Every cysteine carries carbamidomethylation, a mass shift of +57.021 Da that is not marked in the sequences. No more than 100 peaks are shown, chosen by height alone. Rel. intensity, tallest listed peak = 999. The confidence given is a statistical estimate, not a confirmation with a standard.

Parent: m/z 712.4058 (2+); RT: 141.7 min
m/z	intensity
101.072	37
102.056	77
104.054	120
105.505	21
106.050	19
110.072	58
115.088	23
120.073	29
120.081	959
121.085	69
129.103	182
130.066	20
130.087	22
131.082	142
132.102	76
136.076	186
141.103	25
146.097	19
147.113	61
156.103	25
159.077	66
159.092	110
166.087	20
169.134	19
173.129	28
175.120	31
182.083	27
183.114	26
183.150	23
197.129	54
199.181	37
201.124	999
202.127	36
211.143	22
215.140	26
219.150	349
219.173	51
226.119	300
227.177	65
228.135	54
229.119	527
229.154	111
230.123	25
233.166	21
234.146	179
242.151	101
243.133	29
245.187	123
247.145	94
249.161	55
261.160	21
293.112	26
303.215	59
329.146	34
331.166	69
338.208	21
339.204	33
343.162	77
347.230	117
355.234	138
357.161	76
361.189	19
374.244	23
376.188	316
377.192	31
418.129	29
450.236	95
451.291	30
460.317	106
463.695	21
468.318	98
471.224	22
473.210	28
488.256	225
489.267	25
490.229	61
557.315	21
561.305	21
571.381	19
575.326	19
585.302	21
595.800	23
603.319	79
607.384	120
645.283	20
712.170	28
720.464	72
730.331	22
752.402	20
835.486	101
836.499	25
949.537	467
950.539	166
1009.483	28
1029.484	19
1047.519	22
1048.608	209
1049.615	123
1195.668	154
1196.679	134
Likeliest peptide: DIFVNDIFLLSK
Probability: 90%
PTMs: none; Formula: C68H106N14O19; Intensity explained: 63%; Bond coverage: 10 of 11; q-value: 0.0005; Specificity: one end was not made by the enzyme; Residues whose order the peaks leave open: D1-I2
Assigned peaks: 201.12 (a2) | 120.08 (imm. F) | 229.12 (b2) | 949.54 (y8) | 219.15 (FV-CO internal) | 376.19 (b3) | 1048.61 (y9) | 129.10 (y1-H2O) | 234.15 (y2) | 950.54 (y8 iso1) | 1195.67 (y10) | 1196.68 (y10 iso1) | 1049.62 (y9 iso1) | 607.38 (y5) | 347.23 (y3) | 460.32 (y4) | 835.49 (y7) | 247.15 (FV internal) | 343.16 (NDI internal) | 720.46 (y6) | 121.09 (imm. F iso1) | 227.18 (LL internal) | 490.23 (NDIF internal) | 147.11 (y1) | 199.18 (LL-CO internal) | 202.13 (a2 iso1) | 329.15 (VND internal) | 377.19 (b3 iso1) | 230.12 (b2 iso1) | 374.24 (IFL internal) | 130.09 (y1-NH3) | 261.16 (IF internal) | 233.17 (IF-CO internal) | 361.19 (FVN internal)

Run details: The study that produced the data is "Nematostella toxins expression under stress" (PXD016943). The analysed material came from Nematostella vectensis. Sample details: material: whole polyps (3 females pooled); strain: North Carolina population; treatment: control (20 °C, normal conditions). For digestion, trypsin was used. The spectra come from Q Exactive, and fragmentation was by HCD.